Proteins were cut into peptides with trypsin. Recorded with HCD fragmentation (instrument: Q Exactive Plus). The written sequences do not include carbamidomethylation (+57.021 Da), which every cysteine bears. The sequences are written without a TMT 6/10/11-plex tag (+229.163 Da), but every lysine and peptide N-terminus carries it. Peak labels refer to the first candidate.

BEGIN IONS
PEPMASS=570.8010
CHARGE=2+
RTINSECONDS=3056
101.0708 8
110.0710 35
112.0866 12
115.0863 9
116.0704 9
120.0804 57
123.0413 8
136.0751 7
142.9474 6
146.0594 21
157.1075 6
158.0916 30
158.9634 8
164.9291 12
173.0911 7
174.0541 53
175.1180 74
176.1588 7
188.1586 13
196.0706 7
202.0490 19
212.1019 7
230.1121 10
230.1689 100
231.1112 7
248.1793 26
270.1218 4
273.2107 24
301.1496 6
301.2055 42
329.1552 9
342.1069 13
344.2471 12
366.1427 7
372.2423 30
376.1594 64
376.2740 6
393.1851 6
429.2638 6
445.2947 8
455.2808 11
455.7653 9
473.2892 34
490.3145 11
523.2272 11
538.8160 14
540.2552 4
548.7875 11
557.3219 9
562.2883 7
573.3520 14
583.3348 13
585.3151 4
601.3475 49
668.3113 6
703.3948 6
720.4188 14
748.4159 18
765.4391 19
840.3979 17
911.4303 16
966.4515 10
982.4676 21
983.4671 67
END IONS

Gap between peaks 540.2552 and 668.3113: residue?
Here the gap is 128.0561, a match for glutamine (Q) with its residue mass of 128.0586.

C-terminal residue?
Arginine (R).

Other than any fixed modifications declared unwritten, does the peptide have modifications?
Yes, report dioxidation on W6.

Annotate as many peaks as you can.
{"175.12": "y1", "393.19": "y2", "540.26": "y3", "668.31": "y4", "840.40": "y6", "301.21": "b1", "372.24": "b2", "473.29": "b3", "601.35": "b4", "748.42": "b5", "157.11": "y1-H2O", "158.09": "y1-NH3", "376.16": "y2-NH3", "523.23": "y3-NH3", "455.28": "b3-H2O", "583.33": "b4-H2O", "273.21": "a1", "344.25": "a2", "445.29": "a3", "573.35": "a4", "720.42": "a5", "562.29": "precursor-NH3^2+", "173.09": "internal AT", "212.10": "internal TQ-H2O", "230.11": "internal TQ", "301.15": "internal ATQ", "366.14": "internal FW(+31.99)", "101.07": "immonium Q", "112.09": "immonium R-NH3", "120.08": "immonium F", "230.17": "intact tag"}

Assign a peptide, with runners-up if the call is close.
1. AATQFW(+31.99)R	0.90

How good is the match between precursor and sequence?
Error -4.6 ppm vs. calculated m/z 570.8036.

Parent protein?
Protein disulfide-isomerase A4 (Pdia4, P08003), residues 422 to 428.